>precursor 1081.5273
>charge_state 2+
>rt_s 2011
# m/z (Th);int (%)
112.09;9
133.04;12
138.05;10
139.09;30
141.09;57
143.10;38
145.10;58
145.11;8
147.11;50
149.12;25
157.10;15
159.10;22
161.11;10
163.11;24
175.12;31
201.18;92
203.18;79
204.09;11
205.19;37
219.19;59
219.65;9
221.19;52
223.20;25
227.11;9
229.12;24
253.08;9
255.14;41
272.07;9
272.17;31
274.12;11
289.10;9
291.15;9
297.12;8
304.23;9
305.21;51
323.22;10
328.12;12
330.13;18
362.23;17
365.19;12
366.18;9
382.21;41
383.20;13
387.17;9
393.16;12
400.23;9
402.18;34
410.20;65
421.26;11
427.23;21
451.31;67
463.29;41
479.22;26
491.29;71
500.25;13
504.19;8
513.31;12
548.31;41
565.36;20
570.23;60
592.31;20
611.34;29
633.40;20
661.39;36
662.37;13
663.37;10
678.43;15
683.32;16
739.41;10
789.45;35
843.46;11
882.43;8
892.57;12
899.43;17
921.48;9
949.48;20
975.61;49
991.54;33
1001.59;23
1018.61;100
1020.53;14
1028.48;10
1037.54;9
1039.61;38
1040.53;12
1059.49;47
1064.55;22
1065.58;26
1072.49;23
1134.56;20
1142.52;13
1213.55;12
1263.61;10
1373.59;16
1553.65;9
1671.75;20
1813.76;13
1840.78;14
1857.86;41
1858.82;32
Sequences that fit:
  [iTRAQ8plex]-WGLQC[Carbamidomethyl]ANEC[Carbamidomethyl]QC[Carbamidomethyl]K[iTRAQ8plex] | 99%
Modified residues: an iTRAQ 8-plex tag on the N-terminus, carbamidomethylation on C5, carbamidomethylation on C9, carbamidomethylation on C11 and an iTRAQ 8-plex tag on K12 | Mass error: +3.3 ppm | Bond coverage: 11 of 11 | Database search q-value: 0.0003 | Protein match: Putative multiple epidermal growth factor-like domains protein 6 isoform X6 (C7M84_003530, A0A3R7NFP6) | Protein's organism: Penaeus vannamei | Precursor neutral mass: 2161.040 Da | Order not fixed by the main ion series: none
Fragment annotation: 133.04 is immonium C(cam), 451.31 is y(1), 463.29 is a(1), 491.29 is b(1), 548.31 is b(2), 611.34 is y(2), 633.40 is a(3), 661.39 is b(3), 739.41 is y(3), 789.45 is b(4), 899.43 is y(4), 921.48 is a(5), 949.48 is b(5), 1020.53 is b(6), 1028.48 is y(5), 1134.56 is b(7), 1142.52 is y(6), 1213.55 is y(7), 1263.61 is b(8), 1373.59 is y(8), 1671.75 is y(11)

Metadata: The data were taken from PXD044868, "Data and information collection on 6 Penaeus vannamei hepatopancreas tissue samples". This one is from Penaeus vannamei. Digest: trypsin. Which instrument? Q Exactive HF.